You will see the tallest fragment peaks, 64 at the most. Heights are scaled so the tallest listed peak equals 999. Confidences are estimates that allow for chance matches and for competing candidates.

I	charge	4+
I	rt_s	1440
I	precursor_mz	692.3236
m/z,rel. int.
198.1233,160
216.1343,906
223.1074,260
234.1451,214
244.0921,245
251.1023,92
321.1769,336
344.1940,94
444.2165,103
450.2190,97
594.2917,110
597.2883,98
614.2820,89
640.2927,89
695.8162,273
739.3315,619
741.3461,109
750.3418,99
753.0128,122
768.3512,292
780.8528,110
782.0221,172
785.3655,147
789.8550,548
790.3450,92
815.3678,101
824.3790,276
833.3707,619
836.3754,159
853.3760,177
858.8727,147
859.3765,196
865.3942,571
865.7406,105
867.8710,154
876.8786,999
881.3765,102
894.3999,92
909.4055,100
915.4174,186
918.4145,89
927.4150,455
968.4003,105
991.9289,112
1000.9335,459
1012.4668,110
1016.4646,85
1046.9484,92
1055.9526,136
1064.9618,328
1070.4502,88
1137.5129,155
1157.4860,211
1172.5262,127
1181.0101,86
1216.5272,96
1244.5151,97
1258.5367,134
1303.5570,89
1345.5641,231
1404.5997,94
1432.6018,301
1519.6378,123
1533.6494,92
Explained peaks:
768.3512: y13++
216.1343: b2+
344.1940: b3+
1012.4668: b18++
1055.9526: b19++
198.1233: b2-H2O+
815.3678: b15-NH3++
865.3942: b16-H2O++
1046.9484: b19-H2O++
Best match: SKQFTSSTSYNRGDSTFESKSYKM
Conf.: 60%
Alternatives: anything else (40%)
Neutral mass: 2765.265 Da

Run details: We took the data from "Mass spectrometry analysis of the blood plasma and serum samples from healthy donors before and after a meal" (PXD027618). Derived from Homo sapiens. Conditions of this sample: material: blood serum; clinical group: healthy; extract: endogenous peptides (below 10 kDa ultrafiltrate, C18 desalted). No protease was used to prepare these peptides. MS/MS acquired on Q Exactive HF.